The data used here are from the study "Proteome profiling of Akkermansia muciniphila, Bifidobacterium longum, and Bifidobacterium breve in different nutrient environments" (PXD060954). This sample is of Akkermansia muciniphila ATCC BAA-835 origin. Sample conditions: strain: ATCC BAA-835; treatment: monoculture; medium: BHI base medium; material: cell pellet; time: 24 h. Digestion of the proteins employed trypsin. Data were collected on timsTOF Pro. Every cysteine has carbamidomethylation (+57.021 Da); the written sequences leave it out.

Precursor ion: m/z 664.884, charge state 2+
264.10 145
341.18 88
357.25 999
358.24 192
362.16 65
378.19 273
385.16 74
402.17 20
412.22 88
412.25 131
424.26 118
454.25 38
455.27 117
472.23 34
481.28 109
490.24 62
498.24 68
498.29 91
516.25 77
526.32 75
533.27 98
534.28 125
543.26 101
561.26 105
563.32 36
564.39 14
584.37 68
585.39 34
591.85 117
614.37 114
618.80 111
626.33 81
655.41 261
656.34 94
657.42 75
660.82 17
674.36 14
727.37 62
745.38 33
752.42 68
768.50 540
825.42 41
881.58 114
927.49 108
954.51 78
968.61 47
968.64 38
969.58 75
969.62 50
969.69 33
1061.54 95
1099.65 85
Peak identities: 357.25 y3; 584.37 y6; 655.41 y7; 768.50 y8; 881.58 y9; 968.61 y10; 1099.65 y11; 561.26 b6; 674.36 b7; 745.38 b8; 591.85 y12-H2O++; 543.26 b6-H2O; 656.34 b7-H2O; 727.37 b8-H2O; 954.51 b11-H2O; 533.27 a6; 969.62 y10 isotope
Putative peptide: AGTMSLLAAGVPLK
Confidence: 0.99
Calculated monoisotopic mass: 1327.7534 Da
Bonds covered: 7 of 13
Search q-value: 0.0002
Protein: Polyribonucleotide nucleotidyltransferase (pnp, B2UNA9)
Precursor neutral mass: 1327.753 Da
Stretches of unproven order: A1-T3, A9-V11, P12-K14